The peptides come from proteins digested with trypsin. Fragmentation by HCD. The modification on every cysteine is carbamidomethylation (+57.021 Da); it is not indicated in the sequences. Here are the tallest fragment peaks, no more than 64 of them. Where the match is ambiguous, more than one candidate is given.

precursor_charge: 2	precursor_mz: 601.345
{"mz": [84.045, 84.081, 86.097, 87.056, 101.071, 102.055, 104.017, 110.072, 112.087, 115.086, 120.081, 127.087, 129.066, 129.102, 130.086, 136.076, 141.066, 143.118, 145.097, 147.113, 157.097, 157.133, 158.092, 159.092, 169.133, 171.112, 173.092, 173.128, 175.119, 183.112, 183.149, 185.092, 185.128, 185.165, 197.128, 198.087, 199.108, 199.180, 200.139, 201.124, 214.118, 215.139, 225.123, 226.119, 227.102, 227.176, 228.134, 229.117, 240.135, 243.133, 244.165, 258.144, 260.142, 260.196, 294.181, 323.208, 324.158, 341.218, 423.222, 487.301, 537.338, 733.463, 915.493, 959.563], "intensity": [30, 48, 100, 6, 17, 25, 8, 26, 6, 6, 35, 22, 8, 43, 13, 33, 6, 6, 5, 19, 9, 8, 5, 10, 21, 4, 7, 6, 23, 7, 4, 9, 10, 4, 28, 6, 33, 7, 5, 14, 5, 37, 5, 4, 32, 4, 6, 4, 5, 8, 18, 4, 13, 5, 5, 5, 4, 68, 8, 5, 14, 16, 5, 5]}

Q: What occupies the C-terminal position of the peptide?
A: Lysine (K)

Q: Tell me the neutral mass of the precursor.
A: (m/z − 1.00728) × 2 = 1200.675 Da.

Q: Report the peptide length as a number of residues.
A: 11 residues long.

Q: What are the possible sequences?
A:
  ELPEPVPVPPK [high, 99%]

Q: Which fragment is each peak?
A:
m/z 86.097: imm. L/I
m/z 341.218: y3
m/z 84.081: imm. K-17
m/z 129.102: y1-18
m/z 215.139: a2
m/z 84.045: imm. E-18
m/z 102.055: a1
m/z 147.113: y1
m/z 244.165: y2
m/z 733.463: y7
m/z 537.338: y5
m/z 130.086: y1-17
m/z 423.222: internal-PEPV
m/z 243.133: b2
m/z 959.563: y9
m/z 294.181: internal-PVP
m/z 323.208: y3-18
m/z 225.123: b2-18